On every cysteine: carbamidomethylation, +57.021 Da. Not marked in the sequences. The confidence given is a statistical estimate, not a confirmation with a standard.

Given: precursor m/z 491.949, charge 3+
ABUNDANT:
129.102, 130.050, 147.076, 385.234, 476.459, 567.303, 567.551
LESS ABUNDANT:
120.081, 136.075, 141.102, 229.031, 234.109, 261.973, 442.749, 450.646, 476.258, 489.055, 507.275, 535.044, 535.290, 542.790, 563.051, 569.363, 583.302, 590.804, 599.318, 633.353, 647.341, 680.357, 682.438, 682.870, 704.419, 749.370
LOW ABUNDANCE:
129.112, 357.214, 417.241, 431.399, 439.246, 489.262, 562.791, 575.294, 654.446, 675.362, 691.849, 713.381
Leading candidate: KLVEVIKTPMTSQ (prob. 90%)
Modifications: none
Elemental formula: C65H116N16O20S
Bonds covered: 5 of 12
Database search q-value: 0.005
From protein: Hydroxyacyl-coenzyme A dehydrogenase, mitochondrial (HADH, Q16836)
Location: 179-191
Taxon: Homo sapiens
Measured neutral mass: 1472.825 Da
Residues whose order the peaks leave open: K1-V3, E4-V5, K7-T11
Peaks accounted for: 147.08 (y(1)) | 234.11 (y(2)) | 567.30 (y(10) 2+) | 569.36 (b(5)) | 682.44 (b(6)) | 130.05 (y(1)-NH3)

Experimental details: Sample origin: Homo sapiens. Recorded for this sample: material: frontal cortex; clinical group: Alzheimer's disease. Peptides were produced with Lys-N as the protease. Measured on Orbitrap Eclipse (HCD).